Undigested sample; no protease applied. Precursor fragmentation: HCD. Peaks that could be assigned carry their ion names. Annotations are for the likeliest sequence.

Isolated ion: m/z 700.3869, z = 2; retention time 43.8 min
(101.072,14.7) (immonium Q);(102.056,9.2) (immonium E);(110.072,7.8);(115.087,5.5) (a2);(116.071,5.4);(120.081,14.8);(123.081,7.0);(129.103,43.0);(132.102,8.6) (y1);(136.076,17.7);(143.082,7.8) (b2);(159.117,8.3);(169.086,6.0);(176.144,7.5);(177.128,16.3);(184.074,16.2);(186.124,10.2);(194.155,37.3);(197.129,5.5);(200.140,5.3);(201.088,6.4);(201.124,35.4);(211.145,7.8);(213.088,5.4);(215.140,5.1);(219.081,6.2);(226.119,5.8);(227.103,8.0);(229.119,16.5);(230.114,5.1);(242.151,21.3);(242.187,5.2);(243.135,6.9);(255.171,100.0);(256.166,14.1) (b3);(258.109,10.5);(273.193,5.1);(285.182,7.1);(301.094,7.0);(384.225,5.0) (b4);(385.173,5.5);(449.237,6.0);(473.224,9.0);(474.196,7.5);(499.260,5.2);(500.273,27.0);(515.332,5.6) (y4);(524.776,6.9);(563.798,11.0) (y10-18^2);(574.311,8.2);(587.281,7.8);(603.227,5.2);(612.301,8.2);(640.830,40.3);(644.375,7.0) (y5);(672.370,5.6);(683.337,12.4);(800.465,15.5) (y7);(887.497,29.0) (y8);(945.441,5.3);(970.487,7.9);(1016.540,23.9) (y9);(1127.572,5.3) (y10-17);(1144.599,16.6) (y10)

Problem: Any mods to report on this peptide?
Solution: Nope.

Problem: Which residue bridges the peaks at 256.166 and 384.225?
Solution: That is a gap of 128.059, so it matches glutamine (Q) (residue mass 128.059).

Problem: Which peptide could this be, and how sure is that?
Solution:
1. AAIQESGVERQVL [high, 98%]

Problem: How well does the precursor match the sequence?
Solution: The error is +9.0 ppm, given a calculated m/z of 700.3806.

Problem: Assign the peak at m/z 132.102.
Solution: The peak at m/z 132.102 belongs to y1, i.e. the last residue (L), charge 1+.